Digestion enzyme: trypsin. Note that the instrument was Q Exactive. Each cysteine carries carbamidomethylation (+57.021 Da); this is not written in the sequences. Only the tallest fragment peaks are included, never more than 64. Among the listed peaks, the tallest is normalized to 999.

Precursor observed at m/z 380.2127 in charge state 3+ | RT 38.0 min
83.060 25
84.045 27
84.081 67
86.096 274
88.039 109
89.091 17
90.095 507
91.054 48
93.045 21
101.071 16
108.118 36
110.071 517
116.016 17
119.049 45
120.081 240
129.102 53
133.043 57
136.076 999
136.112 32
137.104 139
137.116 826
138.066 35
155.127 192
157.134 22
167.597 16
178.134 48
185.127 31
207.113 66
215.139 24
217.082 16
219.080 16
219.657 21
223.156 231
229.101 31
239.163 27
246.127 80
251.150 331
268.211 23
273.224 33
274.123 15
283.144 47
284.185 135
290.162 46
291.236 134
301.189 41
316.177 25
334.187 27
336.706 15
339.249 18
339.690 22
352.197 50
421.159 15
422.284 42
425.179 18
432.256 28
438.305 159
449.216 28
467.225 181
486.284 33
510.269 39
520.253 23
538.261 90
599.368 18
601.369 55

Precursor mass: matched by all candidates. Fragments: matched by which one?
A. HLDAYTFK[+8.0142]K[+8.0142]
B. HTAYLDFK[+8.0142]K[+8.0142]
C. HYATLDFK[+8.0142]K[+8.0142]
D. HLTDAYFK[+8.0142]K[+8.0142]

Pick D, HLTDAYFK[+8.0142]K[+8.0142].

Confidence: almost certain
What each peak is:
  136.08 immonium Y
  137.12 y1-18
  110.07 immonium H
  251.15 b2
  86.10 immonium L/I
  120.08 immonium F
  223.16 a2
  155.13 y1
  467.23 b4
  438.31 y3
  284.19 internal FK[+8.0142]
  291.24 y2
  88.04 immonium D
  538.26 b5
  601.37 y4
  352.20 b3
  301.19 y4^2
  510.27 a5
  273.22 y2-18
  449.22 b4-18
  334.19 b3-18
  215.14 internal LT
  520.25 b5-18
  219.66 y3^2
  167.60 b3-18^2
  217.08 internal TD
  336.71 y5^2